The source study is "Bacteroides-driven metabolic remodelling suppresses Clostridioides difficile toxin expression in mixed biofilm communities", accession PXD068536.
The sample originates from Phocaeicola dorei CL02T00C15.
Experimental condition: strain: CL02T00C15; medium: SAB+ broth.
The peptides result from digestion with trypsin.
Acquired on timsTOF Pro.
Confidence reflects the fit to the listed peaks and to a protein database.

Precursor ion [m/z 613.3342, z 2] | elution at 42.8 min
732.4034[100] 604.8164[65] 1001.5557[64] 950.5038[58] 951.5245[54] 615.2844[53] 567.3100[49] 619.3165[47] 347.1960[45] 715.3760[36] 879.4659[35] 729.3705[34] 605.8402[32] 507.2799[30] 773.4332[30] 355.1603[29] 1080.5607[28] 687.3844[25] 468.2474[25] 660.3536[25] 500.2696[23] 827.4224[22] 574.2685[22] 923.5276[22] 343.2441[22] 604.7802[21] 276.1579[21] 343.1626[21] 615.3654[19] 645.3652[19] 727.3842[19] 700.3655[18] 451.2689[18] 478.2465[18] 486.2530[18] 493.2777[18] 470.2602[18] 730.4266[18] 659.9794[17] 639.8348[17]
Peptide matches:
* REVFSLFAEK - probable, 90%
Matched intensity: 32%
Bond coverage: 4 of 9
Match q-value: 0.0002
Observed mass: 1224.654 Da
Order not shown by the fragments: R1-S5, E9-K10
Annotated peaks:
- 276.16: y2
- 347.20: y3
- 604.82: prec-NH3^2+
- 619.32: b5
- 715.38: b6-NH3
- 732.40: b6
- 879.47: b7
- 950.50: b8